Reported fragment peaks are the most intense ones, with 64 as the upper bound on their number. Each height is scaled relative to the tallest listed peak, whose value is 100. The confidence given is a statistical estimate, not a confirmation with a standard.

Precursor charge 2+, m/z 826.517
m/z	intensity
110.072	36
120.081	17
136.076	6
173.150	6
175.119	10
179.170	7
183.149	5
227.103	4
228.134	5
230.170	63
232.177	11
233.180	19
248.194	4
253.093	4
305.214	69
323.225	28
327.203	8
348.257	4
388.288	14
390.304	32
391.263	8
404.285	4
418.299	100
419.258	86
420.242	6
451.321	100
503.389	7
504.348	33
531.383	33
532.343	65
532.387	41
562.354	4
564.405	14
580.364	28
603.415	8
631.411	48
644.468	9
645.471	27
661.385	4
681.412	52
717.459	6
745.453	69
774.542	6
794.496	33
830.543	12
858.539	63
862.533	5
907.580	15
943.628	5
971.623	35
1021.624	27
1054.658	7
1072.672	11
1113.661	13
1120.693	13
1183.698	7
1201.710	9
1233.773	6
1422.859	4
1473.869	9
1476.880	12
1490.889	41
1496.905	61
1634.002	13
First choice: [TMTpro]-NIVNLLTEK[TMTpro]
P(correct): 0.99
Other possibilities: nothing close
Modified residues: a TMTpro tag on the N-terminus and a TMTpro tag on K9
Molecular formula: C62[13C]14H132N14[15N]4O21
Backbone bonds with an ion: 8 of 8
From protein: ATP-binding cassette sub-family B member 6 (ABCB6, Q9NP58)
Observed mass: 1651.019 Da
Order not fixed by the main ion series: none
Explained peaks: 451.321 y1, 580.364 y2, 681.412 y3, 794.496 y4, 907.580 y5, 1021.624 y6, 1120.693 y7, 1233.773 y8, 419.258 b1, 532.343 b2, 631.411 b3, 745.453 b4, 858.539 b5, 971.623 b6, 1072.672 b7, 1201.710 b8, 562.354 y2-H2O, 1054.658 b7-H2O, 1183.698 b8-H2O, 391.263 a1, 504.348 a2, 603.415 a3, 717.459 a4, 830.543 a5, 943.628 a6, 228.134 internal NL, 327.203 internal IVN, 305.214 cleaved tag

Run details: Material from Homo sapiens was analysed. Cleavage enzyme: trypsin. Note that the instrument was Q Exactive HF-X. These are deconvoluted peaks, so an ion of higher charge, the precursor included, can appear at its 1+ m/z.